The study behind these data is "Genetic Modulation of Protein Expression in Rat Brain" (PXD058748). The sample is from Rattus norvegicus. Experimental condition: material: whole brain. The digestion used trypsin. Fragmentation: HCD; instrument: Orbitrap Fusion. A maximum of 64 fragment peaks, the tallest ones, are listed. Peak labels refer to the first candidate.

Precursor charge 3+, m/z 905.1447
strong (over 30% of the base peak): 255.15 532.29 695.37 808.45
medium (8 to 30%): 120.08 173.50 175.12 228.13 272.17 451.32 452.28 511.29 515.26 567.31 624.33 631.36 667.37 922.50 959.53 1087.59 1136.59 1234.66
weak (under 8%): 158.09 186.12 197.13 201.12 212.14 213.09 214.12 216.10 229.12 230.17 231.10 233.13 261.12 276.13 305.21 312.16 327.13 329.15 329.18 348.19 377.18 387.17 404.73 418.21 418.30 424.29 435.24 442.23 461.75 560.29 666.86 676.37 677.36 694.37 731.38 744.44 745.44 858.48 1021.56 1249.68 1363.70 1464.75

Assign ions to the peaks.
* 532.29 = y4
* 695.37 = b4
* 255.15 = y2-NH3
* 808.45 = b5
* 922.50 = b6
* 272.17 = y2
* 567.31 = b2
* 1136.59 = b8
* 631.36 = y5
* 624.33 = b3
* 959.53 = y8
* 175.12 = y1
* 228.13 = LN internal
* 120.08 = immonium F
* 667.37 = a4
* 1234.66 = y10
* 452.28 = b1
* 515.26 = y4-NH3
* 1087.59 = y9
* 1021.56 = b7
* 329.15 = NVD internal
* 276.13 = FQ internal
* 858.48 = y7
* 329.18 = TNL internal
* 305.21 = whole tag
* 186.12 = NV-CO internal
* 201.12 = DL-CO internal
* 1464.75 = y12
* 1363.70 = y11
* 216.10 = TN internal
* 233.13 = PY-CO internal
* 435.24 = y3
* 197.13 = VP internal
* 231.10 = TE internal
* 214.12 = NV internal
* 213.09 = TE-H2O internal
* 677.36 = b4-H2O
* 261.12 = PY internal
* 424.29 = a1
* 418.21 = y3-NH3
* 229.12 = DL internal
* 442.23 = LNVD internal
* 158.09 = y1-NH3
* 744.44 = y6
* 1249.68 = b9
* 377.18 = FQT internal

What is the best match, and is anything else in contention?
(+304.21)-FDGALNVDLTEFQTNLVPYPR (confidence 0.99)

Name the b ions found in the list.
b1, b2, b3, b4, b5, b6, b7, b8 and b9.

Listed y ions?
y1, y2, y3, y4, y5, y6, y7, y8, y9, y10, y11 and y12.